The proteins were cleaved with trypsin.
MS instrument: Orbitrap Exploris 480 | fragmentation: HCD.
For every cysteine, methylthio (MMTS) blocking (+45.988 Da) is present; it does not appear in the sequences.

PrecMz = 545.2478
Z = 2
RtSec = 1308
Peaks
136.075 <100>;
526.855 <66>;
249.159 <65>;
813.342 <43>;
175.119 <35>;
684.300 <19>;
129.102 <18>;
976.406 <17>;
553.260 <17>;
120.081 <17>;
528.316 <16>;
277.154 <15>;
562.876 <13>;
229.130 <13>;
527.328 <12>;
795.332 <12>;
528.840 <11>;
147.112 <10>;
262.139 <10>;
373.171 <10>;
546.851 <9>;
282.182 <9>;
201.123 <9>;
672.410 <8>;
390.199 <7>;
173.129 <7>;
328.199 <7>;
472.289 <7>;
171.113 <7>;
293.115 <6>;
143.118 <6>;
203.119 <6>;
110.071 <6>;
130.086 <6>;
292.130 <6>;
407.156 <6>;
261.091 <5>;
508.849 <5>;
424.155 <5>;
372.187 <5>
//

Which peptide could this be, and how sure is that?
LYEMYQDK
Probability correct: 99%

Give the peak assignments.
- 147.11: y1+
- 262.14: y2+
- 390.20: y3+
- 553.26: y4+
- 684.30: y5+
- 813.34: y6+
- 976.41: y7+
- 277.15: b2+
- 129.10: y1-H2O+
- 130.09: y1-NH3+
- 372.19: y3-H2O+
- 373.17: y3-NH3+
- 795.33: y6-H2O+
- 249.16: a2+
- 261.09: int. EM
- 292.13: int. YQ
- 293.12: int. YE
- 407.16: int. YQD
- 424.16: int. YEM
- 136.08: immonium Y

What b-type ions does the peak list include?
b2.